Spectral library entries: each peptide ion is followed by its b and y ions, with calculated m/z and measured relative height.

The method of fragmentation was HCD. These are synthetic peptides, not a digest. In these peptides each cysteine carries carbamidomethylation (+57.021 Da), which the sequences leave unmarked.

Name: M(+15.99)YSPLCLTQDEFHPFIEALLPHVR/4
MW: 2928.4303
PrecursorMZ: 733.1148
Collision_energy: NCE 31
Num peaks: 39
175.119 68 y1
206.127 24 y3++
254.653 242 y4++
274.187 29 y2
311.106 494 b2
311.195 26 y5++
398.138 278 b3
411.246 69 y3
495.191 15 b4
508.299 999 y4
608.275 74 b5
621.383 160 y5
646.380 72 y11++
683.690 8 y17+++
714.909 42 y12++
734.467 90 y6
768.305 69 b6
774.728 18 y19+++
788.443 19 y13++
805.504 100 y7
844.774 112 y21+++
852.965 47 y14++
873.784 35 y22+++
881.390 37 b7
910.478 93 y15++
934.547 99 y8
974.507 82 y16++
982.437 9 b8
1025.031 212 y17++
1047.631 63 y9
1062.974 30 b17++
1081.573 88 y18++
1098.492 26 b18++
1110.496 7 b9
1161.589 126 y19++
1194.699 31 y10
1218.131 30 y20++
1291.752 268 y11
1501.634 6 b12

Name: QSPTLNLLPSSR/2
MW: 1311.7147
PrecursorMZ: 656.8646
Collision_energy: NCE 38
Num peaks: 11
175.119 296 y1
216.098 96 b2
262.151 26 y2
349.183 25 y3
446.236 999 y4
559.320 388 y5
672.404 323 y6
786.447 629 y7
899.531 346 y8
1000.579 234 y9
1097.631 619 y10

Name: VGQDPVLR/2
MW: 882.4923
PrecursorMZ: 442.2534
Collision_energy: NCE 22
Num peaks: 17
157.097 183 b2
175.119 74 y1
242.666 80 y4++
285.156 269 b3
288.203 111 y2
300.179 7 y5++
364.208 489 y6++
387.271 27 y3
392.719 138 y7++
400.183 415 b4
484.324 999 y4
497.235 11 b5
596.304 28 b6
599.351 746 y5
709.388 48 b7
727.410 219 y6
784.431 779 y7

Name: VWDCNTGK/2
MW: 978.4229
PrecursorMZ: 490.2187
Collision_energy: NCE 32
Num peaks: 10
147.113 34 y1
204.134 64 y2
286.155 122 b2
305.182 117 y3
401.182 9 b3
419.225 89 y4
440.685 50 y7++
579.255 258 y5
694.282 999 y6
880.362 448 y7

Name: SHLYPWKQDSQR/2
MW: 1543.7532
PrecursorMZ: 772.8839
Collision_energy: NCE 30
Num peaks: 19
175.119 39 y1
225.098 544 b2
338.182 789 b3
390.210 131 y3
474.238 11 y7++
501.246 260 b4
505.237 13 y4
522.765 97 y8++
604.296 86 y9++
633.295 52 y5
660.838 76 y10++
729.368 65 y11++
761.390 28 y6
912.473 9 b7
947.469 38 y7
1044.522 999 y8
1155.558 30 b9
1207.585 344 y9
1320.670 186 y10